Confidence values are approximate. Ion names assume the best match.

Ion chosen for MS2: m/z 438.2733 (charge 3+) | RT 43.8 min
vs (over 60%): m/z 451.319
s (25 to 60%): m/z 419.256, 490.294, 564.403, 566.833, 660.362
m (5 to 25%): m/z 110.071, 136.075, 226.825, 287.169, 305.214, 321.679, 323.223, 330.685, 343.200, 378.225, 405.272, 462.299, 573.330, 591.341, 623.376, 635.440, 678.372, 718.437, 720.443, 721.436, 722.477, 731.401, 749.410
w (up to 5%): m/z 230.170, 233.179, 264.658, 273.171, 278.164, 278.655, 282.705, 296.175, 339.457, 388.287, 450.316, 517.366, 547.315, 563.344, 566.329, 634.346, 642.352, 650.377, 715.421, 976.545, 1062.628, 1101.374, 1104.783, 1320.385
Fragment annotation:
ion	m/z
y1+ +K(+304.21)	451.32
y2+ +I	564.40
y2++	282.71
y3+ +A	635.44
y4+ +S	722.48
b1+ +(+304.21)-N	419.26
b2+ +A	490.29
b3+ +T	591.34
b4+ +S	678.37
b5+ +A	749.41
b3-H2O+	573.33
b4-H2O+	660.36
b5-H2O+	731.40
a2+	462.30
a3+	563.34
a4+	650.38
cleaved tag	305.21
Sequence: (+304.21)-NATSAIK(+304.21), firm, 99%
Modified residues: a TMTpro tag on the N-terminus and a TMTpro tag on K7 | Monoisotopic mass: 1311.8007 Da | Taxon: Bdellovibrio bacteriovorus | Stretches of unproven order: none

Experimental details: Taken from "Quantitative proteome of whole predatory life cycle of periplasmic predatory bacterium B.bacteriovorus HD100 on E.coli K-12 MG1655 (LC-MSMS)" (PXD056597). The sample comes from Bdellovibrio bacteriovorus HD100. Experimental condition: strain: HD100 and K-12 MG1655; material: cell pellet; genotype: wild type; medium: Ca/HEPES buffer. Cleaved with trypsin. The measurements were made on Orbitrap Fusion Lumos.